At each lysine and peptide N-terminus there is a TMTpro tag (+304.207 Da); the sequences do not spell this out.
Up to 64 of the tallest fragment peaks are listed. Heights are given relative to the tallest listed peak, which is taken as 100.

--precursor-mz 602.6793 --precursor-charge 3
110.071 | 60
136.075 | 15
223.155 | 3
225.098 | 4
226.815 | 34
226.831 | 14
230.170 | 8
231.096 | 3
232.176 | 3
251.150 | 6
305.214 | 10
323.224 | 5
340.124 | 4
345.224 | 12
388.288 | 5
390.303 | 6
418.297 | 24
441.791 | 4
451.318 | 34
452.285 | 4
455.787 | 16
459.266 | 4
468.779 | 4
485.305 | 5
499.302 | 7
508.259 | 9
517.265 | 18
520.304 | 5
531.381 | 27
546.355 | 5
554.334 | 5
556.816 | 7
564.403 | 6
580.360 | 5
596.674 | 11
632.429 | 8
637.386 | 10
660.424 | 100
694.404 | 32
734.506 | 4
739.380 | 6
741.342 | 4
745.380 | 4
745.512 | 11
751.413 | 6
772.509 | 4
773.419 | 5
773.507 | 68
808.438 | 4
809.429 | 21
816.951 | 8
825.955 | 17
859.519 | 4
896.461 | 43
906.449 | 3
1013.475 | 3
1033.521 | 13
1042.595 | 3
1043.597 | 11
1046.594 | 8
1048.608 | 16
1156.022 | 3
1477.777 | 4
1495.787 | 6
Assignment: LLEIHSN[Deamidated]GGEK
Confidence: very high
Alternative assignments: nothing close
Modified residues: deamidation on N7; Precursor mass error: -1.1 ppm; Matched intensity: 68%; Bond coverage: 10 of 10; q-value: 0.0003
Fragment assignments: 110.071 = imm. H, 223.155 = internal IH-CO, 225.098 = internal HS, 251.150 = internal IH, 305.214 = whole tag, 340.124 = internal HSN[Deamidated], 390.303 = a1, 418.297 = b1, 451.318 = y1, 455.787 = b5++, 499.302 = b6++, 508.259 = y7-H2O++, 517.265 = y7++, 531.381 = b2, 556.816 = b7++, 580.360 = y2, 596.674 = precursor-H2O+++, 632.429 = a3, 637.386 = y3, 660.424 = b3, 694.404 = y4, 745.512 = a4, 773.507 = b4, 809.429 = y5, 896.461 = y6, 1033.521 = y7

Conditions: Proteins were subjected to digestion with trypsin. Mass spectrometer used: Orbitrap Fusion Lumos.